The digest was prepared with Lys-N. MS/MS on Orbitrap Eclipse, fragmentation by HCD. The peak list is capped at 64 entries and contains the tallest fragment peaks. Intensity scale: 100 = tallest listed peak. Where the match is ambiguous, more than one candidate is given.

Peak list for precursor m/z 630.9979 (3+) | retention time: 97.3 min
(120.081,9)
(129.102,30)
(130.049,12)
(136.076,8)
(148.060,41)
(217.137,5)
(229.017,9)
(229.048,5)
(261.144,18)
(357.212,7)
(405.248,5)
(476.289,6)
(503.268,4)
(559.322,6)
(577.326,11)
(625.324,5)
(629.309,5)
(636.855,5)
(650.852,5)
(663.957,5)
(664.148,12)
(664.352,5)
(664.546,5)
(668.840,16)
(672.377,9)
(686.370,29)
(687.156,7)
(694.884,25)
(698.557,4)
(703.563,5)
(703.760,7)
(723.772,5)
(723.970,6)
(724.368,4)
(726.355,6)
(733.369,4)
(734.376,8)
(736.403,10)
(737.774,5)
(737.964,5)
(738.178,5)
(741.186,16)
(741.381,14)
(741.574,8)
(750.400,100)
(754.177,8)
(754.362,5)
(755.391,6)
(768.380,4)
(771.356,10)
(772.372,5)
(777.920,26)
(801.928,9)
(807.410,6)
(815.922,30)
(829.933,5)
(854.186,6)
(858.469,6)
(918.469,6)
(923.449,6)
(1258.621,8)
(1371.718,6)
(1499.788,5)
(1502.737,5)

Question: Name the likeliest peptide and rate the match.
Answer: KLDGNQDLIRFAQMLE
Estimated confidence: near certain

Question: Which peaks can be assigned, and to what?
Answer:
- 120.08: F immonium
- 130.05: y1-H2O
- 148.06: y1
- 261.14: y2
- 357.21: b3
- 503.27: int(RFAQ)
- 577.33: b10++
- 625.32: prec-NH3+++
- 650.85: b11++
- 686.37: b12++
- 750.40: b13++
- 771.36: b7
- 807.41: b14-NH3++
- 815.92: b14++
- 1371.72: b12
- 1499.79: b13

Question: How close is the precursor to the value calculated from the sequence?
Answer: The m/z should be 630.9963 in theory, so the error is +2.6 ppm.

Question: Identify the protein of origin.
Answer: Isocitrate dehydrogenase [NADP], mitochondrial (IDH2, P48735), residues 384 to 399.

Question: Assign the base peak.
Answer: Ion b13++ is the peak at m/z 750.400: the first 13 residues (KLDGNQDLIRFAQ), charge 2+.

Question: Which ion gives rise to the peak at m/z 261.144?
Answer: The peak at m/z 261.144 is y2: the last 2 residues (LE), charge 1+.